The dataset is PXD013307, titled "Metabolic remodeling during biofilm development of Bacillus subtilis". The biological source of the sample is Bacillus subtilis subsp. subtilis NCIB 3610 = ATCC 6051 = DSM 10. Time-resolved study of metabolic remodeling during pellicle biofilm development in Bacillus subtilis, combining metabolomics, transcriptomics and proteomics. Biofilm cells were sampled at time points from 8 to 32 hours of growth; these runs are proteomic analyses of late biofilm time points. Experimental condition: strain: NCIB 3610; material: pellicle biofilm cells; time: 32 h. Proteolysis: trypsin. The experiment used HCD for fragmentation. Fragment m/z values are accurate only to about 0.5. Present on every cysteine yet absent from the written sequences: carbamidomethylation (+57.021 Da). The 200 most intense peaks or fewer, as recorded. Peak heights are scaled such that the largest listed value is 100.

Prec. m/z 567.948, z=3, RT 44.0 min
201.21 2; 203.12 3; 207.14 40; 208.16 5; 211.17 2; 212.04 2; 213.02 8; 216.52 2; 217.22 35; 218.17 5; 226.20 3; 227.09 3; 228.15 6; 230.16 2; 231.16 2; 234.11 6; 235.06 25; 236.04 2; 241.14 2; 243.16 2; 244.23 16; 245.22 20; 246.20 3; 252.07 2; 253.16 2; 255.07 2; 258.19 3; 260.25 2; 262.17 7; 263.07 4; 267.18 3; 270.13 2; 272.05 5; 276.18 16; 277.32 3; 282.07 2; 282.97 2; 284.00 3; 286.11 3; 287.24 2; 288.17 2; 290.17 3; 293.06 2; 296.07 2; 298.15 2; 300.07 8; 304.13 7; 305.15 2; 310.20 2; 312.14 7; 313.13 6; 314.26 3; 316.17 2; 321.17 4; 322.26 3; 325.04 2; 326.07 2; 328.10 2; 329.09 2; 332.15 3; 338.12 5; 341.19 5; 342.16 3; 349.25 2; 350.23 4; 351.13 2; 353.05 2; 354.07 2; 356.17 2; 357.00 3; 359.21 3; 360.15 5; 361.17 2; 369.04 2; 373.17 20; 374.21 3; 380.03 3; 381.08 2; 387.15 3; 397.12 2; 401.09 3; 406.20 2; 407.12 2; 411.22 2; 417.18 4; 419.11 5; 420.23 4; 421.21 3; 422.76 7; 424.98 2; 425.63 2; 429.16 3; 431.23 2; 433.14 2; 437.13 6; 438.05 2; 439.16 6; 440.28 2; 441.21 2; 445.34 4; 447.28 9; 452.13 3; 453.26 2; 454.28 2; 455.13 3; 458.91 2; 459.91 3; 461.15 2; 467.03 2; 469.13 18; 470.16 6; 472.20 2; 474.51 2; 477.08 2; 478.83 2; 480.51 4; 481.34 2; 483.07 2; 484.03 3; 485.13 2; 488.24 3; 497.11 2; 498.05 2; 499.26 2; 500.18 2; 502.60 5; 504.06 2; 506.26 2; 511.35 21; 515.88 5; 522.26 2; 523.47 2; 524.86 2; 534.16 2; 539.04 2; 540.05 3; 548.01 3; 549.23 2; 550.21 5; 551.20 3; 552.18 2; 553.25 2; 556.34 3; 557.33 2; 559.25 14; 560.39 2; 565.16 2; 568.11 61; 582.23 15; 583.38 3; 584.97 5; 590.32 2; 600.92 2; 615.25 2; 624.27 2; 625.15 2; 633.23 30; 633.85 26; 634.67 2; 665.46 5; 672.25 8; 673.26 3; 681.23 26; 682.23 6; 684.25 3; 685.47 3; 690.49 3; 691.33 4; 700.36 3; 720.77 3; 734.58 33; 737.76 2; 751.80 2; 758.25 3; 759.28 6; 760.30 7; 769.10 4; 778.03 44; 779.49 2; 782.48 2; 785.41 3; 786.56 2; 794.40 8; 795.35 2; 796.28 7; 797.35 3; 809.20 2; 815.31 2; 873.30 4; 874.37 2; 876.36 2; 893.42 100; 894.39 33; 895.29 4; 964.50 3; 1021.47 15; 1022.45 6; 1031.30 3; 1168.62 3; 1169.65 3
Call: FSSDPFKPDVIMYR, 0.99
Modified residues: none
Theoretical neutral mass: 1700.8232 Da
Matched intensity: 39%
Bonds covered: 9 of 13
Protein: Plipastatin synthase subunit D (ppsD, P94459)
Residues: 826-839
Precursor neutral mass: 1700.822 Da
Residues whose order the peaks leave open: S3-D4, F6-K7, D9-V10, Y13-R14
Fragment matches: a2+ = 207.14, b2+ = 235.06, y2+ = 338.12, b4+ = 437.13, b4+ iso1 = 438.05, y7++ = 447.28, y3+ = 469.13, y3+ iso1 = 470.16, y8++ or b9++ = 511.35, y4+ = 582.23, y4+ iso1 = 583.38, y10++ = 633.23, b6+ or y5+ = 681.23, y12++ = 734.58, y13++ = 778.03, y6+ = 796.28, y6+ iso1 = 797.35, y7+ = 893.42, y7+ iso1 = 894.39, y8+ or b9+ = 1021.47, y9+ = 1168.62, y9+ iso1 = 1169.65